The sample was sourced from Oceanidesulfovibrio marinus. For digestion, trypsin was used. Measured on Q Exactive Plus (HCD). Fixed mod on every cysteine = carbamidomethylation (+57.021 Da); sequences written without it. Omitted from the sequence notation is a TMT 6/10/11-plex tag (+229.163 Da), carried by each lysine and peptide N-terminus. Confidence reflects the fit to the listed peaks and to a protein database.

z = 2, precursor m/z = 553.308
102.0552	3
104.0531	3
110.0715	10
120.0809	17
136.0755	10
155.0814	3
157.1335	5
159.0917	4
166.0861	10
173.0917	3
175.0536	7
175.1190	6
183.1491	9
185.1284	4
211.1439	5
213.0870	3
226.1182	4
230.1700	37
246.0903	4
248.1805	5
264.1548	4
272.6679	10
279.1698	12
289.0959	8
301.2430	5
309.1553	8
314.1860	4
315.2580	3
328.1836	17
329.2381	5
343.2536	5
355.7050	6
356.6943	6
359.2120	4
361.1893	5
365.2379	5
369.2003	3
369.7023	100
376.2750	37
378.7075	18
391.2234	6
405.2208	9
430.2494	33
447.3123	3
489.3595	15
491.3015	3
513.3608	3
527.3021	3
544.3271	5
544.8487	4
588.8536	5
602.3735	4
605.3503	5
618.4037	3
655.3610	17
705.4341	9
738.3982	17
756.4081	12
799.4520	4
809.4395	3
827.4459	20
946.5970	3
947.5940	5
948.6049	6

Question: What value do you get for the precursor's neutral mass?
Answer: M = (m/z − 1.00728) × 2 = 1104.601 Da.

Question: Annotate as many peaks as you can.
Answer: y1 = 166.09 | y2 = 279.17 | b1 = 359.21 | b2 = 430.25 | b3 = 527.30 | b4 = 655.36 | b5 = 756.41 | b6 = 827.45 | b5-18 = 738.40 | b6-18 = 809.44 | a6 = 799.45 | imm(E) = 102.06 | imm(F) = 120.08 | cleaved tag = 230.17

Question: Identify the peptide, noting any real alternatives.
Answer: EAPQTALF (very strong)

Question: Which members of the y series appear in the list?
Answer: y1 and y2.

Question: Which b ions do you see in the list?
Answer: b1, b2, b3, b4, b5 and b6.